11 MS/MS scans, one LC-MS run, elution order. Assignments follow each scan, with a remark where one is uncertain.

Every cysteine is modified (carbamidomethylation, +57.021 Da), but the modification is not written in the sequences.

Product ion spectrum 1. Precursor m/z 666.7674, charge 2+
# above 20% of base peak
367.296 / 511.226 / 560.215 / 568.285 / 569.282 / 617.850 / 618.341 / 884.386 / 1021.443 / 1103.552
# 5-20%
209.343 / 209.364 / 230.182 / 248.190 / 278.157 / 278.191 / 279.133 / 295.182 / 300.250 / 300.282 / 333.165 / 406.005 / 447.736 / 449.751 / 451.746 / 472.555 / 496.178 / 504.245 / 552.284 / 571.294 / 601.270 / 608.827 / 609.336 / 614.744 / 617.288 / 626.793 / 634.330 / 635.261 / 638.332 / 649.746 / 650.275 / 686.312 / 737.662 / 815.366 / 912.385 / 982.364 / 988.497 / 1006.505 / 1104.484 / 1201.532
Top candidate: NVHS(ph)EDFENR(+6)
Probability correct: 99%
Backbone bonds with an ion: 5 of 9
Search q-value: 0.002
Measured neutral mass: 1331.520 Da
What each peak is: 278.157 -> y2-NH3 | 295.182 -> y2 | 333.165 -> b3-H2O | 511.226 -> y8-H3PO4²⁺ | 560.215 -> y8²⁺ | 571.294 -> y4 | 815.366 -> y6 | 884.386 -> y7-H3PO4 | 982.364 -> y7 | 1021.443 -> y8-H3PO4

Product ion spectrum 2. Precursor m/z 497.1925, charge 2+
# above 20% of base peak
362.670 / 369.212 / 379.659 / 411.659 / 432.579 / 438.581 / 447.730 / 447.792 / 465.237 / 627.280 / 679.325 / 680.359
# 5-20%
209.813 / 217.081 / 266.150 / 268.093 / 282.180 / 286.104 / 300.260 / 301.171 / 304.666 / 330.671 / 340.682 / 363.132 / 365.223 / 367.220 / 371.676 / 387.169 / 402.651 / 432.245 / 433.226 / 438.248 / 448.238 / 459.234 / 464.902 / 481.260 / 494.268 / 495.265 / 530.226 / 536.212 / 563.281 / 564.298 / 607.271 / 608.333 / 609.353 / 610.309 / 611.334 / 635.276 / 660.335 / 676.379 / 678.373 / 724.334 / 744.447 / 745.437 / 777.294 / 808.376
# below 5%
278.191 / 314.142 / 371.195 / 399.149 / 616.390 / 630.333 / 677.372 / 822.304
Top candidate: SES(ph)ENWR(+6)
Probability correct: 85%
Backbone bonds with an ion: 4 of 6
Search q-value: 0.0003
Measured neutral mass: 992.370 Da
What each peak is: 217.081 -> b2 | 286.104 -> b3-H3PO4 | 367.220 -> y2 | 481.260 -> y3 | 610.309 -> y4 | 679.325 -> y5-H3PO4 | 777.294 -> y5 | 808.376 -> y6-H3PO4

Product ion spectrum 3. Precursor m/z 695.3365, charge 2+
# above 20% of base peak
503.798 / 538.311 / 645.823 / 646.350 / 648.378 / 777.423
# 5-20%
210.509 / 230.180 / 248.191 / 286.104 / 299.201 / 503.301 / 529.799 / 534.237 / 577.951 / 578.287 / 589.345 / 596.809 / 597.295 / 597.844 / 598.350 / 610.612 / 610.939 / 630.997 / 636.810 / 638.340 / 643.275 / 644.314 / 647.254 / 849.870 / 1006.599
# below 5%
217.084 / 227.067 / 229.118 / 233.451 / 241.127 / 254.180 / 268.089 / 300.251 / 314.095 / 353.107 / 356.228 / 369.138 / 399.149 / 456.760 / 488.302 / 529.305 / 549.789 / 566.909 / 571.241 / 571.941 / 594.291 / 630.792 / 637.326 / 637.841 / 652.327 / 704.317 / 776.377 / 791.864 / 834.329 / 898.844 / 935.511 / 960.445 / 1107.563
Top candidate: SES(ph)PK(+4)EPEQLR(+6)
Probability correct: 50%
Measured neutral mass: 1388.658 Da
What each peak is: 217.084 -> b2 | 230.180 -> int PK(+4) | 286.104 -> b3-H3PO4 | 503.798 -> y8²⁺ | 538.311 -> y9-H3PO4²⁺ | 578.287 -> y9-H2O²⁺ | 644.314 -> b6-H3PO4 | 646.350 -> precursor-H3PO4²⁺ | 648.378 -> y5 | 777.423 -> y6 | 1006.599 -> y8

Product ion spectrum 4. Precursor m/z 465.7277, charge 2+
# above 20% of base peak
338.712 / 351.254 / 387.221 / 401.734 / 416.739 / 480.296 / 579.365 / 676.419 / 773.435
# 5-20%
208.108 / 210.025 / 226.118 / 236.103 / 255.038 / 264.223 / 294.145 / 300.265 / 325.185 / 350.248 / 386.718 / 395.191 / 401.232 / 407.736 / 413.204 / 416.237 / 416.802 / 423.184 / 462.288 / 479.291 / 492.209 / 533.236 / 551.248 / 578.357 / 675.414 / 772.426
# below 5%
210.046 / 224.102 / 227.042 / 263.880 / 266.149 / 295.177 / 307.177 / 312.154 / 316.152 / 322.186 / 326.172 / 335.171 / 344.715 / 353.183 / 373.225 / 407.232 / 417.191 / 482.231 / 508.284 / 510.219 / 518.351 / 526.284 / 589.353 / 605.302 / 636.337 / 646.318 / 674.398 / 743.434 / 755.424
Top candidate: SS(ph)PVESLK(+4)
Probability correct: 90%
Other contenders: S(ph)SPVESLK(+4) (5%)
The site of the modification is ambiguous.
Backbone bonds with an ion: 5 of 7
Measured neutral mass: 929.441 Da
What each peak is for the leading candidate: 227.042 -> a2 | 255.038 -> b2 | 264.223 -> y2 | 316.152 -> int VES | 326.172 -> int PVE | 338.712 -> y6²⁺ | 351.254 -> y3 | 353.183 -> b4-H3PO4 | 373.225 -> y7-H3PO4²⁺ | 413.204 -> y7-H2O²⁺ | 416.739 -> precursor-H3PO4²⁺ | 462.288 -> y4-H2O | 480.296 -> y4 | 526.284 -> int PVESL | 579.365 -> y5 | 676.419 -> y6

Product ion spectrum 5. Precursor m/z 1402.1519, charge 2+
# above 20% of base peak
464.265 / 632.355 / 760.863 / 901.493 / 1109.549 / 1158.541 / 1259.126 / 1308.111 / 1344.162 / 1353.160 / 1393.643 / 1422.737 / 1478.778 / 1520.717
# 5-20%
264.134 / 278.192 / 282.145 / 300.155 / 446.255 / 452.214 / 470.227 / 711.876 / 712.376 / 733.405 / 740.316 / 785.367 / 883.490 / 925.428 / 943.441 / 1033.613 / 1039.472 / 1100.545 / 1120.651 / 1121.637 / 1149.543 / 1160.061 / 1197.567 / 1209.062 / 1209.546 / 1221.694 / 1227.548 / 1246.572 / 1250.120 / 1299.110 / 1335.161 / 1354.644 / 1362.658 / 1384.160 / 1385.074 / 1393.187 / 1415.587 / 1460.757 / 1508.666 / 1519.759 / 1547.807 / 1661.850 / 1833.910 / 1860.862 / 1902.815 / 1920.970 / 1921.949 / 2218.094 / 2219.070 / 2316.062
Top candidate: TSPTTPEASATNS(ph)PCTSK(+4)PATPAPSEK(+4)
Probability correct: 95%
Backbone bonds with an ion: 13 of 26
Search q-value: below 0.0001
Measured neutral mass: 2802.289 Da
What each peak is: 282.145 -> int PTT-H2O | 300.155 -> int PTT | 446.255 -> y4-H2O | 464.265 -> y4 | 470.227 -> b5-H2O | 632.355 -> y6 | 733.405 -> y7 | 785.367 -> b8 | 883.490 -> y9-H2O | 901.493 -> y9 | 925.428 -> b10-H2O | 943.441 -> b10 | 1033.613 -> y10 | 1109.549 -> y22-H3PO4²⁺ | 1120.651 -> y11 | 1209.062 -> y23²⁺ | 1221.694 -> y12 | 1227.548 -> b13-H3PO4 | 1259.126 -> y25-H3PO4²⁺ | 1299.110 -> y25-H2O²⁺ | 1308.111 -> y25²⁺ | 1353.160 -> precursor-H3PO4²⁺ | 1393.643 -> precursor-NH3²⁺ | 1460.757 -> y14-H2O | 1478.778 -> y14 | 1547.807 -> y15-H3PO4 | 1661.850 -> y16-H3PO4 | 1860.862 -> y17 | 1902.815 -> b18 | 1920.970 -> y19-H3PO4 | 2218.094 -> y22-H3PO4 | 2316.062 -> y22

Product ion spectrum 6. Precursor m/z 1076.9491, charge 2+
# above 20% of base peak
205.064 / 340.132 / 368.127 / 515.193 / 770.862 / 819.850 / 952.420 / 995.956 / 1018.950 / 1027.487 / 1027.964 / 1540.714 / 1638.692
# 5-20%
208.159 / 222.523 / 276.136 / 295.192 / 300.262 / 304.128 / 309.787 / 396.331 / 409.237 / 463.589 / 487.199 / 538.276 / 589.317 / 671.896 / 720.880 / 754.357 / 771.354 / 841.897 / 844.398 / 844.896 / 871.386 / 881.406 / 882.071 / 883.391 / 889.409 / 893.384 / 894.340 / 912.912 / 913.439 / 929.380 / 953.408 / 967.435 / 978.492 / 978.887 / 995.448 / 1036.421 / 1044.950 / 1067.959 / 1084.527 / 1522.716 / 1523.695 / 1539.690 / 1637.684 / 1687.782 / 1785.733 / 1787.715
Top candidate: M(ox)GYFPTEEK(+4)S(ph)ETDENSGK(+4)
Probability correct: 98%
Backbone bonds with an ion: 9 of 17
Measured neutral mass: 2151.884 Da
What each peak is: 205.064 -> b2 | 208.159 -> y2 | 295.192 -> y3 | 304.128 -> b3-CH4SO | 340.132 -> a3 | 368.127 -> b3 | 409.237 -> y4 | 487.199 -> a4 | 515.193 -> b4 | 538.276 -> y5 | 754.357 -> y7 | 770.862 -> y14-H3PO4²⁺ | 819.850 -> y14²⁺ | 844.398 -> y15-H3PO4²⁺ | 844.896 -> y15-H3PO4²⁺ isotope | 883.391 -> y8 | 893.384 -> y15²⁺ | 952.420 -> y9-H3PO4 | 1027.964 -> precursor-H3PO4²⁺ | 1044.950 -> precursor-CH4SO²⁺ | 1084.527 -> y10-H3PO4 | 1540.714 -> y14-H3PO4 | 1638.692 -> y14 | 1687.782 -> y15-H3PO4

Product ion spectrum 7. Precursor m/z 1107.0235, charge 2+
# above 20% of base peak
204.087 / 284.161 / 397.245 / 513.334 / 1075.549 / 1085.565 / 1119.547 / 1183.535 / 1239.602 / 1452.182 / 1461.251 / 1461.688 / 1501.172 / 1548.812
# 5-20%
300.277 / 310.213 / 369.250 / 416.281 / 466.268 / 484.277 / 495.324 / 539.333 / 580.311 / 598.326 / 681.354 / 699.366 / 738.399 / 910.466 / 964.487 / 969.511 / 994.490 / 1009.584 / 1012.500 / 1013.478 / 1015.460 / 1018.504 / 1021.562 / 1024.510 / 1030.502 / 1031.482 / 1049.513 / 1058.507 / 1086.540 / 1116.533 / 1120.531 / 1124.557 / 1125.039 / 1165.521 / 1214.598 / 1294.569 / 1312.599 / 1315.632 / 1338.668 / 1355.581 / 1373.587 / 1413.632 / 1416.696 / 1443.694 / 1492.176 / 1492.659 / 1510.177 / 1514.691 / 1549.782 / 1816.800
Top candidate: SPVLSNTTTEPASTM(ox)S(ph)PPPAK(+4)
Probability correct: 90%
Other contenders: SPVLSNTTTEPAST(ph)M(ox)SPPPAK(+4) (5%)
The site of the modification is ambiguous.
Backbone bonds with an ion: 11 of 20
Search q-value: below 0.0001
Measured neutral mass: 2212.032 Da
What each peak is for the leading candidate: 284.161 -> b3 | 310.213 -> int PVL | 369.250 -> a4 | 397.245 -> b4 | 416.281 -> y4 | 466.268 -> b5-H2O | 484.277 -> b5 | 513.334 -> y5 | 580.311 -> b6-H2O | 598.326 -> b6 | 681.354 -> b7-H2O | 699.366 -> b7 | 1012.500 -> b10-H2O | 1013.478 -> b10-NH3 | 1015.460 -> y9 | 1030.502 -> b10 | 1085.565 -> y11-H3PO4 | 1119.547 -> y11-CH4SO | 1165.521 -> y11-H2O | 1183.535 -> y11 | 1214.598 -> y12-H3PO4 | 1294.569 -> y12-H2O | 1312.599 -> y12 | 1315.632 -> y13-H3PO4 | 1413.632 -> y13 | 1416.696 -> y14-H3PO4 | 1514.691 -> y14 | 1816.800 -> y17

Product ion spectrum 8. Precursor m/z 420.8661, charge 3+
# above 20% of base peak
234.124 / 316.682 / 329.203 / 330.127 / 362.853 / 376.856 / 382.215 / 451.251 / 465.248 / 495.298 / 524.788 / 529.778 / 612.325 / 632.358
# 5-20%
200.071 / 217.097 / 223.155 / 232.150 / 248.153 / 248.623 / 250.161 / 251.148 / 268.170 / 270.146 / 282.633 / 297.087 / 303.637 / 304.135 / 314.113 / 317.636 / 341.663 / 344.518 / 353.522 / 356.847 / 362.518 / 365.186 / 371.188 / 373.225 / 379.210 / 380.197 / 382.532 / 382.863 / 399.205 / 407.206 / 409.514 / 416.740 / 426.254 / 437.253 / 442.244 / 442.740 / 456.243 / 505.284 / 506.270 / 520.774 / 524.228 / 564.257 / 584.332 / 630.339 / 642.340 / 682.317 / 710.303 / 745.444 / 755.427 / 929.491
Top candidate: NFS(ph)SLHLNSR(+6)
Probability correct: 95%
Backbone bonds with an ion: 6 of 9
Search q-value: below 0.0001
Measured neutral mass: 1259.576 Da
What each peak is: 223.155 -> int LH-CO | 234.124 -> a2 | 248.153 -> y4²⁺ | 250.161 -> y2-H2O | 251.148 -> int LH | 268.170 -> y2 | 316.682 -> y5²⁺ | 365.186 -> y3-NH3 | 373.225 -> y6²⁺ | 382.215 -> y3 | 416.740 -> y7²⁺ | 451.251 -> y8-H3PO4²⁺ | 495.298 -> y4 | 524.788 -> y9-H3PO4²⁺ | 632.358 -> y5 | 745.444 -> y6

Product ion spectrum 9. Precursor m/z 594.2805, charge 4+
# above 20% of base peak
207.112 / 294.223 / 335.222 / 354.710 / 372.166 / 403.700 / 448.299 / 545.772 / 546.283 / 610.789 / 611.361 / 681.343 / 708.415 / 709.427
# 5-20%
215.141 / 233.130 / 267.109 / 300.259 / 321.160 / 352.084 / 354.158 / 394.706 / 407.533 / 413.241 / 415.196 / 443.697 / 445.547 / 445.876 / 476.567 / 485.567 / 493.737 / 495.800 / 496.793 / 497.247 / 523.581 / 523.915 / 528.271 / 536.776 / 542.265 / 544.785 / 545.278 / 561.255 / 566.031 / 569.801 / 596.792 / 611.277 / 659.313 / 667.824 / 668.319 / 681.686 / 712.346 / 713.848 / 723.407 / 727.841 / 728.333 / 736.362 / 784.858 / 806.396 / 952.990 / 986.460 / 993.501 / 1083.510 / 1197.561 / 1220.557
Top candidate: SFHEDEVDR(+6)VPHNPYAT(ph)LR(+6)
Probability correct: 99%
Backbone bonds with an ion: 8 of 18
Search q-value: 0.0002
Measured neutral mass: 2373.093 Da
What each peak is: 207.112 -> a2 | 267.109 -> int HE | 294.223 -> y2 | 354.158 -> b3-H2O | 354.710 -> y6-H3PO4²⁺ | 372.166 -> b3 | 403.700 -> y6²⁺ | 407.533 -> b10³⁺ | 448.299 -> y4-H3PO4 | 485.567 -> b12³⁺ | 523.581 -> b13³⁺ | 523.915 -> b13³⁺ isotope | 528.271 -> y4-H2O | 546.283 -> y4 | 561.255 -> b9²⁺ | 610.789 -> b10²⁺ | 611.361 -> y5-H3PO4 | 659.313 -> b11²⁺ | 668.319 -> y16³⁺ | 708.415 -> y6-H3PO4 | 727.841 -> b12²⁺ | 784.858 -> b13²⁺ | 806.396 -> y6 | 952.990 -> y16-H3PO4²⁺ | 1220.557 -> b10

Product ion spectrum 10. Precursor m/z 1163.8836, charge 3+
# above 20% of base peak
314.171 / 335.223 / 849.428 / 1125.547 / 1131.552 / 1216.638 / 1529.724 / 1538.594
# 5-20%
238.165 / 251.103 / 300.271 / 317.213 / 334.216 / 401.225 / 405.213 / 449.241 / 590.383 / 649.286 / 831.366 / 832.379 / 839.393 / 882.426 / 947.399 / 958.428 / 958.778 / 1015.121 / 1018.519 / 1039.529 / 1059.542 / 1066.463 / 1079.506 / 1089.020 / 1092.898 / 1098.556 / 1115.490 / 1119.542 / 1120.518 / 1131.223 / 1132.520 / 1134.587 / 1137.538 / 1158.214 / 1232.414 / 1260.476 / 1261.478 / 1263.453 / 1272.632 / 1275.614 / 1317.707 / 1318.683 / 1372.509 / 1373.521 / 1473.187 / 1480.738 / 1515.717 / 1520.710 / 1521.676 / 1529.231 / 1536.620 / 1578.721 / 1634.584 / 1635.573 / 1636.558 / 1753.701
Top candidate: GLLSNHTGS(ph)PR(+6)S(ph)PSTTYLHTPTPSEDAAIPSK(+4)
Probability correct: 25%
Other contenders: GLLSNHTGS(ph)PR(+6)SPSTTYLHT(ph)PTPSEDAAIPSK(+4) (15%); GLLS(ph)NHTGSPR(+6)S(ph)PSTTYLHTPTPSEDAAIPSK(+4) (10%); GLLS(ph)NHTGSPR(+6)SPSTTYLHT(ph)PTPSEDAAIPSK(+4) (5%)
The site of the modification is ambiguous.
Measured neutral mass: 3488.629 Da
What each peak is for the leading candidate: 317.213 -> y3-H2O | 335.223 -> y3 | 590.383 -> y6 | 849.428 -> b9-H3PO4 | 947.399 -> b9 | 1131.223 -> precursor-H3PO4³⁺ | 1131.552 -> precursor-H3PO4³⁺ isotope | 1158.214 -> precursor-NH3³⁺ | 1216.638 -> y12 | 1521.676 -> b28²⁺ | 1529.231 -> b29-H3PO4²⁺ | 1529.724 -> b29-H3PO4²⁺ isotope

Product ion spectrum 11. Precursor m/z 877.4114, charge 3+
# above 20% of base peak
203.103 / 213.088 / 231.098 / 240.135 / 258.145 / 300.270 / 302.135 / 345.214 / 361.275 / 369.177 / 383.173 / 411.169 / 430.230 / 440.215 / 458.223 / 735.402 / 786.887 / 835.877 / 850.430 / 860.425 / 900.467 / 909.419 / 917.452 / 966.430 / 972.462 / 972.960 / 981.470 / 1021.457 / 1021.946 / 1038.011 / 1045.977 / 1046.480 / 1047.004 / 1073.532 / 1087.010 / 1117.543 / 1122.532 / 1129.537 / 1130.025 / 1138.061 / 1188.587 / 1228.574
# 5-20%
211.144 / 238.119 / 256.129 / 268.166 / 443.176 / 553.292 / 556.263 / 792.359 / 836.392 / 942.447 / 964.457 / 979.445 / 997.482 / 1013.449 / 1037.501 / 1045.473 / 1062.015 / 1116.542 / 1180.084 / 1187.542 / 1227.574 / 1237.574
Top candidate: GVTEAIQNFSFR(+6)S(ph)QEDMNEPLK(+4)
Probability correct: 70%
Other contenders: GVTEAIQNFS(ph)FR(+6)SQEDMNEPLK(+4) (30%)
The site of the modification is ambiguous.
Measured neutral mass: 2629.212 Da
What each peak is for the leading candidate: 203.103 -> int TE-CO | 211.144 -> int PL | 213.088 -> int TE-H2O | 231.098 -> int TE | 240.135 -> b3-H2O | 258.145 -> b3 | 302.135 -> int TEA | 361.275 -> y3 | 369.177 -> b4-H2O | 430.230 -> a5 | 440.215 -> b5-H2O | 458.223 -> b5 | 553.292 -> b6-H2O | 735.402 -> y6 | 786.887 -> y13-H3PO4²⁺ | 792.359 -> y12²⁺ | 835.877 -> y13²⁺ | 850.430 -> y7 | 860.425 -> y14-H3PO4²⁺ | 909.419 -> y14²⁺ | 917.452 -> y15-H3PO4²⁺ | 966.430 -> y15²⁺ | 981.470 -> y16-H3PO4²⁺ | 1021.457 -> y16-H2O²⁺ | 1021.946 -> y16-NH3²⁺ | 1038.011 -> y17-H3PO4²⁺ | 1073.532 -> y18-H3PO4²⁺ | 1087.010 -> y17²⁺ | 1122.532 -> y18²⁺ | 1138.061 -> y19-H3PO4²⁺ | 1188.587 -> y20-H3PO4²⁺ | 1228.574 -> y20-H2O²⁺ | 1237.574 -> y20²⁺

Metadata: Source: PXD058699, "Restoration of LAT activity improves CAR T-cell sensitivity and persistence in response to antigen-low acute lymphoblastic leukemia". Taxonomy: Homo sapiens. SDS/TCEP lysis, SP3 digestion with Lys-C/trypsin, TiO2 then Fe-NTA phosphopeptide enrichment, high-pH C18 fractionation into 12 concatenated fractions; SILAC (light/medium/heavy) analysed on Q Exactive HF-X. Conditions of this sample: strain: Jurkat (CD22BBz CAR clone) co-incubated with NALM6; material: cells; time: 15 min co-incubation; extract: phosphopeptides (TiO2 and Fe-NTA enrichment); fraction: high pH fraction 5. Proteolytic enzyme: trypsin. Instrument used: Q Exactive HF-X. Fragmentation used: HCD.